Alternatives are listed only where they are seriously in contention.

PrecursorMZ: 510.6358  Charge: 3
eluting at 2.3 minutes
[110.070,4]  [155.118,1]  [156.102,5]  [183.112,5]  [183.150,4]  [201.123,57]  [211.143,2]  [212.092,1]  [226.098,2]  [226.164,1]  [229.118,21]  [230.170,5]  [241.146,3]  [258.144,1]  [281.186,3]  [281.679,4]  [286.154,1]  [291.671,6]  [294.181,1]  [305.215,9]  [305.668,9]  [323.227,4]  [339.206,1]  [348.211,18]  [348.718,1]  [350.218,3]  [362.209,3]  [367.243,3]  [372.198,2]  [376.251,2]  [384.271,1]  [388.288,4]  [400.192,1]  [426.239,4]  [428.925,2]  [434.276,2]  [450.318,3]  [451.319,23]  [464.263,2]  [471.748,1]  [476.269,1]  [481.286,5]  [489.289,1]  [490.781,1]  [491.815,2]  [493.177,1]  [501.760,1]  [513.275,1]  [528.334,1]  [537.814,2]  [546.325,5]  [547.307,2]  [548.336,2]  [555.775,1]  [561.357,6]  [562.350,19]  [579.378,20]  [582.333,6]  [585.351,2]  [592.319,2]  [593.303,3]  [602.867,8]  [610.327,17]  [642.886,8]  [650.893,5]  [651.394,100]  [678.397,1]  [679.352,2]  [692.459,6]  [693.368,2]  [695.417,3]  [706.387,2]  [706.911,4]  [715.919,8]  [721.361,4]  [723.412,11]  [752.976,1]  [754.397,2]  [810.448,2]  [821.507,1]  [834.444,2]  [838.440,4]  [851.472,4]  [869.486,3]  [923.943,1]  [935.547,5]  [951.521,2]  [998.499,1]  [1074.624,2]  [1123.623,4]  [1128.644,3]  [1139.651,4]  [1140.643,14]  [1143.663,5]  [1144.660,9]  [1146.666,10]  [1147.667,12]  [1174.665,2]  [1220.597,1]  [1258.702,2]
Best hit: VEPLRNELQK[TMTpro]
Confidence in the match: 99%
Molecular formula: C61[13C]7H117N17[15N]2O20
Monoisotopic mass: 1528.8898 Da
Error: -2.7 ppm
Explained intensity: 61%
Species: Homo sapiens
Measured neutral mass: 1528.886 Da
Peak annotations: y8^2 = 651.394; a2 = 201.123; y1 = 451.319; b2 = 229.118; y2 = 579.378; y2-NH3 = 562.350; internal PLRNE = 610.327; internal PLRNEL = 723.412; cleaved tag = 305.215; y8-NH3^2 = 642.886; y7^2 = 602.867; y9^2 = 715.919; y3 = 692.459; internal PLRN = 481.286; y6^2 = 546.325; y5 = 935.547; b7 = 838.440; y9-H2O^2 = 706.911; internal PL-CO = 183.150; y2-NH3^2 = 281.679; internal PLR = 367.243; internal PL = 211.143; y6-NH3^2 = 537.814; b8 = 951.521; y6-NH3 = 1074.624; a7 = 810.448; internal LRNE = 513.275; y4 = 821.507; b8^2 = 476.269; y1^2 = 226.164; internal RNE = 400.192

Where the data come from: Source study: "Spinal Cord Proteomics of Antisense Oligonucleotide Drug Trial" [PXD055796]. The sample was taken from Homo sapiens. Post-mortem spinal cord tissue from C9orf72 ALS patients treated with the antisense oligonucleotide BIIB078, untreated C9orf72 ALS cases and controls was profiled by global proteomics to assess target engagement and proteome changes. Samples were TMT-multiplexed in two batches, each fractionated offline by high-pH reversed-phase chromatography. Sample details: run type: fraction series; material: spinal cord tissue; extract: high-pH reversed-phase peptide fraction; fraction: 58. For digestion, trypsin was used. Spectra from Orbitrap Astral, fragmentation method HCD.